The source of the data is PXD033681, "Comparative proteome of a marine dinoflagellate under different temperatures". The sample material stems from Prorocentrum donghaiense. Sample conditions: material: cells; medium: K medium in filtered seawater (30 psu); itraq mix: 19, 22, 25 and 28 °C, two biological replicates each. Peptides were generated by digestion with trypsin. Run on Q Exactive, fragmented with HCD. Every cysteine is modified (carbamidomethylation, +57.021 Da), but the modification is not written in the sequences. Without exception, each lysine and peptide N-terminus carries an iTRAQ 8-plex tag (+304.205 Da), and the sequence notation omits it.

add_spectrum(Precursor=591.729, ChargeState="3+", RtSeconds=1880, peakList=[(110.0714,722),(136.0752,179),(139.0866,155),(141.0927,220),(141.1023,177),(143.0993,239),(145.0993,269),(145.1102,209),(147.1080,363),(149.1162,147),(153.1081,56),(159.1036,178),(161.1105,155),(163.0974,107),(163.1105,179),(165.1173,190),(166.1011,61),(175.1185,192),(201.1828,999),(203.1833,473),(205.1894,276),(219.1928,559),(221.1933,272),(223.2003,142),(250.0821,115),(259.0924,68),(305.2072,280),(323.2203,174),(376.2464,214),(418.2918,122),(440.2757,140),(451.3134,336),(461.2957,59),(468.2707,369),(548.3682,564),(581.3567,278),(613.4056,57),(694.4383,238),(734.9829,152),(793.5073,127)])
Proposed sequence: YLLVKPK
Confidence: firm, 98%
Chemical formula: C64[13C]21H145N18[15N]3O18
Monoisotopic mass: 1772.1692 Da
Explained intensity: 23%
Backbone bonds with an ion: 6 of 6
Measured neutral mass: 1772.165 Da
Stretches of unproven order: none
Assignments: 451.3134 y1 | 548.3682 y2 | 468.2707 b1 | 581.3567 b2 | 694.4383 b3 | 793.5073 b4 | 613.4056 b5++ | 440.2757 a1 | 136.0752 immonium Y